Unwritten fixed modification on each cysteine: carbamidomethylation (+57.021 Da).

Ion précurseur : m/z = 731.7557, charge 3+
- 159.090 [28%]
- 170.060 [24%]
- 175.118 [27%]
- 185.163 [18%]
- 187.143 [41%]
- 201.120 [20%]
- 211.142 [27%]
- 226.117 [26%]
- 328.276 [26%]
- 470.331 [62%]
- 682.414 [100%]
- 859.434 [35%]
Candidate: KGGSPGDLFVVIEVIPDPILK
Probability: 60%
Close rivals: anything else [40%]
Precursor neutral mass: 2192.245 Da
Interpreted peaks:
y3++	187.14
y4	470.33
y6	682.41
b9	859.43
b3-NH3	226.12
IP internal	211.14

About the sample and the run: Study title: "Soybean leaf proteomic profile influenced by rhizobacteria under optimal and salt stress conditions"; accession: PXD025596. Species sampled: Glycine max. Sample details: material: leaf; setting: growth chamber, vermiculite; time: 28 days after planting. The proteins underwent trypsin digestion. Mass spectrometer used: Q Exactive HF.